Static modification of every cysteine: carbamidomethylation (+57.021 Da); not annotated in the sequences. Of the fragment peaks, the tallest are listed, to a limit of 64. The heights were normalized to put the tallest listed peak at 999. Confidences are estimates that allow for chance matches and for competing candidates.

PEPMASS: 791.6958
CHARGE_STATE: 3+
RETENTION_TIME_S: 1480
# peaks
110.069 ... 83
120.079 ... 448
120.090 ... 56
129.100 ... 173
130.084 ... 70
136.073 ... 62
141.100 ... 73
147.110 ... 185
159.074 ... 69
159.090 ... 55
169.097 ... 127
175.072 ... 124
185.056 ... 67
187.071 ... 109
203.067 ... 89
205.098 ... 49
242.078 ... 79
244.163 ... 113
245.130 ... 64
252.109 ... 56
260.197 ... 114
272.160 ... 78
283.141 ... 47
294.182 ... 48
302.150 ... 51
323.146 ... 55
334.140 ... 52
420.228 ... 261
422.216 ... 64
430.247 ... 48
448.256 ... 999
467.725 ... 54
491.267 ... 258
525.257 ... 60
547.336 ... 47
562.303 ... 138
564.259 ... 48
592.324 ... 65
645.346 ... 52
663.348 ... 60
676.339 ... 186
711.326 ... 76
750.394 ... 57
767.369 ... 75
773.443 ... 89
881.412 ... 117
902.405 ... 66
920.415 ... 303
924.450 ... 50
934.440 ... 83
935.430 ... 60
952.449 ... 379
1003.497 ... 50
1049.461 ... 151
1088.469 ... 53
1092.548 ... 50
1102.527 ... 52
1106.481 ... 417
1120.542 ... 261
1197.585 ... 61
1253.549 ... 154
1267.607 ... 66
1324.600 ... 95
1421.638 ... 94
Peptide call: DSGTGIVHNAPAFGEEDNAACLK - 0.99
Mods: only the fixed ones
Molecular formula: C99H153N29O37S
Calculated mass: 2372.0703 Da
Share of listed intensity explained: 68%
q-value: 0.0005
Cleavage: one end was not made by the enzyme
Stretches of unproven order: D1-S2, G3-H8, E16-D17
Identified fragments: imm(H) at 110.069; imm(F) at 120.079; y1+ at 147.110; int. AP at 169.097; a2+ at 175.072; b2-H2O+ at 185.056; int. GE at 187.071; b2+ at 203.067; int. FG at 205.098; b3-H2O+ at 242.078; int. HN at 252.109; y2+ at 260.197; int. TGI at 272.160; int. NAP at 283.141; int. HNA at 323.146; int. FGE at 334.140; y3+ at 420.228; int. VHNA at 422.216; b10-H2O++ at 467.725; y4+ at 491.267; b11++ at 525.257; y5+ at 562.303; y6+ at 676.339; y13++ at 711.326; b8+ at 767.369; b9+ at 881.412; y8-H2O+ at 902.405; y8+ at 920.415; a10+ at 924.450; b10-H2O+ at 934.440; b10-NH3+ at 935.430; b10+ at 952.449; y9+ at 1049.461; y10-H2O+ at 1088.469; a12+ at 1092.548; b12-H2O+ at 1102.527; y10+ at 1106.481; b12+ at 1120.542; y11+ at 1253.549; b13+ at 1267.607; y13+ at 1421.638

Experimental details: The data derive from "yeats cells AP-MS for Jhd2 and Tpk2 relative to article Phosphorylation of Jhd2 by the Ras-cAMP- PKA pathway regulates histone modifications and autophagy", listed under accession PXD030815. Sampled organism(s): Saccharomyces cerevisiae. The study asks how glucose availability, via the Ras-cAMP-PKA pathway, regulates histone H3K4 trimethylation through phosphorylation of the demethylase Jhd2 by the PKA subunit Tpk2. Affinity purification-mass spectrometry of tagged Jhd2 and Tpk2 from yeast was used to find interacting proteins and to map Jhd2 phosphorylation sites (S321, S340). The sample: material: affinity-purified protein complexes from cell lysate; medium: YPD rich medium; time: grown to OD600 1.0; extract: anti-FLAG or IgG bead affinity purification, on-bead trypsin digest. Peptides were generated by digestion with trypsin. Setup: Q Exactive HF, HCD.